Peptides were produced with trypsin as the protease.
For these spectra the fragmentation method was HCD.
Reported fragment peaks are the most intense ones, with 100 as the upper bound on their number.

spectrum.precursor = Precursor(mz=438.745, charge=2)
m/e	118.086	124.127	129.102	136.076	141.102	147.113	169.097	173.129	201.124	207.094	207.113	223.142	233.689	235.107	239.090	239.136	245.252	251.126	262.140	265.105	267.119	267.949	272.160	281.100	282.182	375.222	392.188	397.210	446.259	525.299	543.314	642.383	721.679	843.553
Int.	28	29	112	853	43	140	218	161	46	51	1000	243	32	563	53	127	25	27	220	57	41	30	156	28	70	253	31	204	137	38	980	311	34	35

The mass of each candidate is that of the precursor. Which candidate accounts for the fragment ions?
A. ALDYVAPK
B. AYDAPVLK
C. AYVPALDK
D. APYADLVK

C, which is AYVPALDK. Count of matched b and y ions: 1 for A, 3 for B, 8 for C and 2 for D.

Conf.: confident
Labelled peaks: 129.102 y1-H2O, 136.076 Y immonium, 141.102 internal PA-CO, 147.113 y1, 169.097 internal PA, 207.113 a2, 235.107 b2, 262.140 y2, 272.160 y5^2, 282.182 internal PAL, 375.222 y3, 397.210 internal PALD, 446.259 y4, 525.299 y5-H2O, 543.314 y5, 642.383 y6